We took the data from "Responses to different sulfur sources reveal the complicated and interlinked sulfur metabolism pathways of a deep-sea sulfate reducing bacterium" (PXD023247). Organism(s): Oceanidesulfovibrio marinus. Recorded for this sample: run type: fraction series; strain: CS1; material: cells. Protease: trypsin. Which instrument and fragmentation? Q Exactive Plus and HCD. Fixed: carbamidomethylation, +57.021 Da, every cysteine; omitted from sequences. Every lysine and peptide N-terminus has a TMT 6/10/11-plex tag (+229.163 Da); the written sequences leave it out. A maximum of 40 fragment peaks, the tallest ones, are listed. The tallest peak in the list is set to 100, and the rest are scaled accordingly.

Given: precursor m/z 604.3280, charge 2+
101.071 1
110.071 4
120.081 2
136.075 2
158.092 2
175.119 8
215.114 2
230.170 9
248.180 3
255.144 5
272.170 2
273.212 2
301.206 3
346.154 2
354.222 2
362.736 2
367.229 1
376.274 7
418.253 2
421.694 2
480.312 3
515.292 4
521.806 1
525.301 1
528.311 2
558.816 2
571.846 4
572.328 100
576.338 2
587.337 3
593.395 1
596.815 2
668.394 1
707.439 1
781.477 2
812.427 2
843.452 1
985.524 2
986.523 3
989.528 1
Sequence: AGGM(+15.99)GLIMGR
Estimated probability: 55%
Measured neutral mass: 1206.641 Da
Labelled peaks: 175.119 y1; 301.206 b1; 158.092 y1-17; 215.114 y2-17; 346.154 y3-17; 572.328 y5-17; 843.452 y9-64; 668.394 b6-64; 781.477 b7-64; 273.212 a1; 230.170 whole tag